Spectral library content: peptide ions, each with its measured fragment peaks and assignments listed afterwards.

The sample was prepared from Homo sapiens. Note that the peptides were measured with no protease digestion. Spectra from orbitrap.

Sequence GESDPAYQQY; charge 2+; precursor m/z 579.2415
1157.63 [1000]
1139.62 [91]
1112.83 [32]
1029.54 [279]
969.55 [49]
961.39 [31]
945.44 [155]
856.47 [194]
769.35 [55] (y6)
741.44 [55]
721.45 [36]
702.28 [34] (b7-H2O)
660.26 [31]
644.31 [31]
621.43 [49]
613.35 [208]
588.28 [51] (internal-PAYQQ)
576.47 [30]
571.30 [35]
571.25 [40]
571.17 [31]
563.28 [43]
561.80 [36]
557.22 [97] (b6)
550.53 [35]
528.80 [84]
526.19 [30]
485.28 [52]
460.22 [42] (internal-PAYQ)
438.20 [32] (y3)
404.14 [40]
341.22 [275]
310.14 [46] (y2)
300.16 [166]
293.11 [115] (y2-NH3)
292.13 [85] (y2-H2O)
284.16 [40]
274.10 [30] (b3)
213.16 [93]
209.54 [95]
208.90 [48]
208.89 [79]
189.09 [106]
187.07 [326] (b2)
185.17 [269]
182.08 [323] (y1)
171.11 [37]
169.10 [62]
165.05 [36]
161.09 [85]
159.08 [223] (a2)
147.11 [31]
142.09 [31]
141.07 [108]
136.08 [299] (imm(Y))
129.10 [222]
120.08 [68]
110.07 [45]
102.06 [41] (imm(E))
101.07 [113] (imm(Q))
87.04 [102]
86.10 [438]
84.08 [150]
84.05 [94] (imm(E-H2O))
How sure: very strong, 99%